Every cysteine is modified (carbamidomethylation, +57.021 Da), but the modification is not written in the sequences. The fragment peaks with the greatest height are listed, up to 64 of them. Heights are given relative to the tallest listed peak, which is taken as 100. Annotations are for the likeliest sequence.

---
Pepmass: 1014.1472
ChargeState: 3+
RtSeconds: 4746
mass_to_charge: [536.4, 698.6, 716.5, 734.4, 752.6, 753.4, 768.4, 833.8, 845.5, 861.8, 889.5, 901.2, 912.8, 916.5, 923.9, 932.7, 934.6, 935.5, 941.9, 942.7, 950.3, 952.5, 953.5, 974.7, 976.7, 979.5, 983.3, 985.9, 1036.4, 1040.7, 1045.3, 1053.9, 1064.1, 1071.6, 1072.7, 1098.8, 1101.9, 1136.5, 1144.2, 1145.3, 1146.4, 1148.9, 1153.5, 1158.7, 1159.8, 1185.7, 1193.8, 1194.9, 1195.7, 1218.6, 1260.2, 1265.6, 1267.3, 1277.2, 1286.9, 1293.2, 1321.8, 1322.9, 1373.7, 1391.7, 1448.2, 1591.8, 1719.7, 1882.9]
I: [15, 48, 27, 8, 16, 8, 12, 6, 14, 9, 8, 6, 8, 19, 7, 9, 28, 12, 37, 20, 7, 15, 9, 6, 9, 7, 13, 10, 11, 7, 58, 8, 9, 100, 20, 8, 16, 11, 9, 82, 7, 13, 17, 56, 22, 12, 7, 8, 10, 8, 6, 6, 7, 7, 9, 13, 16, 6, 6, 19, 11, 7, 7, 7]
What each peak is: 698.6 = y6; 845.5 = y7; 974.7 = y8; 1071.6 = y9; 536.4 = y9 2+; 1158.7 = y10; 1321.8 = y11; 1045.3 = y17 2+; 1101.9 = y18 2+; 1145.3 = y19 2+; 1194.9 = y20 2+; 752.6 = b7; 952.5 = b9; 1153.5 = b11; 1591.8 = b14; 1719.7 = b15; 1882.9 = b16; 941.9 = b16 2+; 985.9 = b17 2+; 1098.8 = b19 2+; 1277.2 = b22 2+; 1185.7 = y20-H2O 2+; 734.4 = b7-H2O; 976.7 = b17-H2O 2+; 753.4 = b7 13C; 953.5 = b9 13C; 1072.7 = y9 13C; 1159.8 = y10 13C; 1322.9 = y11 13C
Top candidate: FSSPSFVSISNDCYQYSPEFPLDILK, strong
Calculated mass: 3039.4212 Da
Matched intensity: 63%
Bonds covered: 13 of 25
Source protein: Ryanodine receptor 2 (Ryr2, E9Q401)
Protein positions: 1764-1789
Measured neutral mass: 3039.420 Da

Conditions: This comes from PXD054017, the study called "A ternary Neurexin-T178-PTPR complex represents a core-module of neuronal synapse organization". Species listed for the study: Mus musculus and Rattus norvegicus. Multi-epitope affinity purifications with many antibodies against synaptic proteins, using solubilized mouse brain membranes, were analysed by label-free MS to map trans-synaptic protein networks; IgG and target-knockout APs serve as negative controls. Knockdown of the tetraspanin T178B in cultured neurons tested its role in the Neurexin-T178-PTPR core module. Sample conditions: material: brain membrane fraction; treatment: affinity purification with anti-GBRG2; method: Orbitrap Elite, CID top10. Peptides were produced with trypsin as the protease. MS2 resolution: low (0.5 m/z tolerance).